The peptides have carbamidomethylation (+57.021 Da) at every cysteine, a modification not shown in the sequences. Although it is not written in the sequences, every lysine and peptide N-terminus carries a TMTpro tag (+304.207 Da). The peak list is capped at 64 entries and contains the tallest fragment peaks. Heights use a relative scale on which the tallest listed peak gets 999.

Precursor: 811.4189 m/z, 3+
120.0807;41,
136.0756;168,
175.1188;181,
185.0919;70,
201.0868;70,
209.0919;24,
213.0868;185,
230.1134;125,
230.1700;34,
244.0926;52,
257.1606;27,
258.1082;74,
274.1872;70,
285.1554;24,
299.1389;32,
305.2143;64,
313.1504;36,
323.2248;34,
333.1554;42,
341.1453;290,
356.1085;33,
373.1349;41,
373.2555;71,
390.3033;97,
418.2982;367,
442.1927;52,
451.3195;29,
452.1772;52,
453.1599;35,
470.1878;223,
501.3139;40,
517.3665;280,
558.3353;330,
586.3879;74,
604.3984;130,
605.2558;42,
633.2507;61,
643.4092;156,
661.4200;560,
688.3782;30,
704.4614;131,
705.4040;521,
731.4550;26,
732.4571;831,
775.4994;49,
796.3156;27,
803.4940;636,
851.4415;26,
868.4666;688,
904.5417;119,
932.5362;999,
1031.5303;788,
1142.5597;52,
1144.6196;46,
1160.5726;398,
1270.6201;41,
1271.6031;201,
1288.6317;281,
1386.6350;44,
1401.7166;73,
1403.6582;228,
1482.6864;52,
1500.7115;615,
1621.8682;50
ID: IVSGAAEPDQEYYFGQVVR
Assignment confidence: confident, 99%
Chemical formula: C104[13C]7H167N25[15N]2O34; Calculated monoisotopic mass: 2431.2344 Da; Precursor error: +0.2 ppm; Matched intensity: 95%; From protein: Complement factor H (Cfh, Q91YB6); Residues: 157-175; Organism: Rattus norvegicus; Order not fixed by the main ion series: none
Identified fragments:
imm(F) 120.08
imm(Y) 136.08
y1 175.12
internal PD-CO 185.09
internal AE 201.09
internal PD 213.09
internal QE-CO 230.11
internal DQ 244.09
y2-NH3 257.16
internal QE 258.11
y2 274.19
internal GQV 285.16
intact tag 305.21
internal FGQ 333.16
internal PDQ 341.15
internal DQE 373.13
y3 373.26
a1 390.30
b1 418.30
internal EPDQ 470.19
y4 501.31
b2 517.37
y5 558.34
b3-H2O 586.39
b3 604.40
internal PDQEY 633.25
b4-H2O 643.41
b4 661.42
y6-NH3 688.38
a5 704.46
y6 705.40
b5 732.46
a6 775.50
internal PDQEYY 796.32
b6 803.49
y7-NH3 851.44
y7 868.47
a7 904.54
b7 932.54
y8 1031.53
y9-H2O 1142.56
b9 1144.62
y9 1160.57
y10-H2O 1270.62
y10-NH3 1271.60
y10 1288.63
y11-NH3 1386.64
b11 1401.72
y11 1403.66
y12 1500.71

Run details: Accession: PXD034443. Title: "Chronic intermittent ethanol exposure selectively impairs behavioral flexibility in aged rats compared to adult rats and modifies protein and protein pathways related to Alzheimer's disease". Source organism: Rattus norvegicus. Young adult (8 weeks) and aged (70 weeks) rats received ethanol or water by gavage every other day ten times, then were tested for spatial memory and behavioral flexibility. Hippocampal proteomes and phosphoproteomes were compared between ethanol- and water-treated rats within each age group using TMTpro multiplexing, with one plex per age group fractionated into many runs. Recorded for this sample: material: hippocampus; time: aged (70 weeks old at start); tmt mix: ethanol gavage and water gavage rats; fraction: 22. Digested with trypsin. Measurements were performed with Q Exactive HF as the instrument.